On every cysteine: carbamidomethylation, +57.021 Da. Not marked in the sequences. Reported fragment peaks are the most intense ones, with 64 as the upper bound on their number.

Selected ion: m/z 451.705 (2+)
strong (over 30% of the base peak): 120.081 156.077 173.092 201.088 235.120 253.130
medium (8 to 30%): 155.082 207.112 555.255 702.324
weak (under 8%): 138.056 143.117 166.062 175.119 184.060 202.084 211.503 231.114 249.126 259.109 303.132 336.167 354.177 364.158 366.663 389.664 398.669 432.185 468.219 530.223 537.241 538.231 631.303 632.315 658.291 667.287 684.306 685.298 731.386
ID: AEFSNTPH - 99%
PTMs: none
Chemical formula: C39H55N11O14
Calculated monoisotopic mass: 901.3930 Da
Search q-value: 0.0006
Protein match: Peptidyl-prolyl cis-trans isomerase (BruAb1_1099, Q57D44)
Location: 90-97
Species: Brucella abortus
Observed mass: 901.395 Da
Residues whose order the peaks leave open: A1-E2
Fragment ions: 253.130 y2+ | 173.092 a2+ | 120.081 immonium F | 201.088 b2+ | 235.120 y2-H2O+ | 156.077 y1+ | 555.255 y5+ | 702.324 y6+ | 468.219 y4+ | 354.177 y3+ | 684.306 y6-H2O+ | 537.241 y5-H2O+ | 336.167 y3-H2O+ | 685.298 y6-NH3+ | 538.231 y5-NH3+ | 202.084 int. SN | 303.132 int. SNT

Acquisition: The sample was sourced from Brucella abortus. Experimental condition: strain: 104-M; material: cells. Proteins were cut into peptides with trypsin. The mass spectrometer was Q Exactive.